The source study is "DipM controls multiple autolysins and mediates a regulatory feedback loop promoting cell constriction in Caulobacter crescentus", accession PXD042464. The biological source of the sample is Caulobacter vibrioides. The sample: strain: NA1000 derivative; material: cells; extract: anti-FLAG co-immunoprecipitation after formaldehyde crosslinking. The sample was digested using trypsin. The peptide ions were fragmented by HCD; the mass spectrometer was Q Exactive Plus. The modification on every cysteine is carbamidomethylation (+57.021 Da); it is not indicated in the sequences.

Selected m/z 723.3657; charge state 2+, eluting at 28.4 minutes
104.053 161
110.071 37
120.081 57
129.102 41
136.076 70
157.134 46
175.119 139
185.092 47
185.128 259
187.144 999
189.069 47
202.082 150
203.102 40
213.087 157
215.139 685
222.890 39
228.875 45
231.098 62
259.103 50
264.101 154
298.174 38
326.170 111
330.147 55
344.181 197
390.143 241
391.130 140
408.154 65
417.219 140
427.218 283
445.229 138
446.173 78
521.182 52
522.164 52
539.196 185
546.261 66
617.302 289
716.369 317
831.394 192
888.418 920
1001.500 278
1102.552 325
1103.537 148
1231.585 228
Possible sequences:
- TLETIGDVAENQR: near certain
PTMs: none
Chemical formula: C59H100N18O24
Calculated mass: 1444.7158 Da
Intensity explained: 71%
Cleavages seen: 10 of 12
Protein: Polar localization protein TipN (tipN, A0A0H3C899)
Neutral mass: 1444.717 Da
Order taken from the database: T1-L2, N11-Q12
Ion assignments: 175.12 is y1, 187.14 is a2, 203.10 is internal ET-CO, 213.09 is internal ET-H2O, 215.14 is b2, 231.10 is internal ET, 326.17 is b3-H2O, 344.18 is b3, 417.22 is y3, 427.22 is b4-H2O, 445.23 is b4, 546.26 is y4, 617.30 is y5, 716.37 is y6, 831.39 is y7, 888.42 is y8, 1001.50 is y9, 1102.55 is y10, 1231.59 is y11